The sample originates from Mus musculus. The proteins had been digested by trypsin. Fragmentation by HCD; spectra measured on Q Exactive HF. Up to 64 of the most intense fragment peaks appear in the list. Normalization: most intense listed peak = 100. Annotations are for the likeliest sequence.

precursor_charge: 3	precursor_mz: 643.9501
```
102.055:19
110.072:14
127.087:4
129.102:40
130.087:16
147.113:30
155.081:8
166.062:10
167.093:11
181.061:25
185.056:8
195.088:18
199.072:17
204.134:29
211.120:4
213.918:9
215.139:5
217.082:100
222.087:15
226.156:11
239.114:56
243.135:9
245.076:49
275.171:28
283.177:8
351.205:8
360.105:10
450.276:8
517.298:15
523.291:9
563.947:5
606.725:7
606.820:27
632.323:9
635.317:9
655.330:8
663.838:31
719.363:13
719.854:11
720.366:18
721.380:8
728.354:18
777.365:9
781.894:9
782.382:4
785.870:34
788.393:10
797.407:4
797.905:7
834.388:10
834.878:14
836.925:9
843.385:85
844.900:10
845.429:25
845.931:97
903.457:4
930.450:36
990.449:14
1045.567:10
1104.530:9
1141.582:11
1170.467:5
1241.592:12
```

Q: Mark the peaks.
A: 102.055 is Imm-E, 127.087 is internal GP-CO, 129.102 is y1-H2O, 130.087 is y1-NH3, 147.113 is y1, 155.081 is internal GP, 204.134 is y2, 215.139 is internal LE-CO, 217.082 is a2, 226.156 is internal PK, 243.135 is internal LE, 245.076 is b2, 275.171 is y3, 283.177 is internal GPK, 360.105 is b3, 517.298 is y5, 606.820 is y12++, 632.323 is y6, 655.330 is y13-NH3++, 663.838 is y13++, 719.363 is y7, 719.854 is y14-NH3++, 728.354 is y14++, 777.365 is y15-NH3++, 785.870 is y15++, 834.388 is y16-H2O++, 834.878 is y16-NH3++, 843.385 is y16++, 930.450 is y9

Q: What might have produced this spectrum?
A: DEDDENGPKPNSDLEAGK [firm, 99%]

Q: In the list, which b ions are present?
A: b2 and b3.

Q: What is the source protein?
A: Sodium channel protein type 2 subunit alpha (Scn2a, B1AWN6), residues 43 to 60.

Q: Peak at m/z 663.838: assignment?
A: m/z 663.838, ion y13++, the last 13 residues (NGPKPNSDLEAGK), charge 2+.